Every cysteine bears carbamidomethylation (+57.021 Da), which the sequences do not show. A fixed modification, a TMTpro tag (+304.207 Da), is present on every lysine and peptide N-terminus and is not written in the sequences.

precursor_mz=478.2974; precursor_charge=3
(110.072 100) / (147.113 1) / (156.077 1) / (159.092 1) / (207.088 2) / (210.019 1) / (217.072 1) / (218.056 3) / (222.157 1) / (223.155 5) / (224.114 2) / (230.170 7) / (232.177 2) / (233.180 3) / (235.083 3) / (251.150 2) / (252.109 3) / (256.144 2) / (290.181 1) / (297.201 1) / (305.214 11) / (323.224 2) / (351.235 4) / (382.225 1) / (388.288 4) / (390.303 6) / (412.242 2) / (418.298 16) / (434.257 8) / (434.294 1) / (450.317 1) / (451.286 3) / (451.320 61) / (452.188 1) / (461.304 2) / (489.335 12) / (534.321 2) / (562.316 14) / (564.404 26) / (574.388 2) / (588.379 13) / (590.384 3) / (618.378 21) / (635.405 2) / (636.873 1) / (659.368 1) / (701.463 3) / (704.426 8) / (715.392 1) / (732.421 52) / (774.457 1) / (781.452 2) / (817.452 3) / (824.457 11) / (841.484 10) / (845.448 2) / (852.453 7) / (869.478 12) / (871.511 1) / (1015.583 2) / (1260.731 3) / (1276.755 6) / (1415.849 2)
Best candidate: IAENHIK
P(correct): 99%
Formula: C52[13C]14H111N13[15N]4O17 | Precursor mass error: +0.6 ppm | Intensity explained: 75% | Bond coverage: 6 of 6 | Observed mass: 1431.870 Da
Interpreted peaks:
imm H 110.072
HI-28 internal 223.155
NH-28 internal 224.114
HI internal 251.150
NH internal 252.109
intact tag 305.214
y3^2 351.235
a1 390.303
b1 418.298
y1-17 434.294
y1 451.320
AENH internal 452.188
b2 489.335
y2 564.404
a3 590.384
b3 618.378
y3 701.463
a4 704.426
b4-17 715.392
b4 732.421
a5 841.484
b5-17 852.453
b5 869.478
y6 1015.583

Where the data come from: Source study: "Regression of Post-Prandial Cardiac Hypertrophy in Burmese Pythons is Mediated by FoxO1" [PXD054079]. The sample is from Python bivittatus. Conditions of this sample: material: heart ventricle tissue; mixed: pooled feeding timepoints (TMT multiplex). Protease for the digest: trypsin. Spectrometer: Q Exactive HF-X. The peak lists were processed by MaxQuant, which moves fragments of known charge to their 1+ m/z.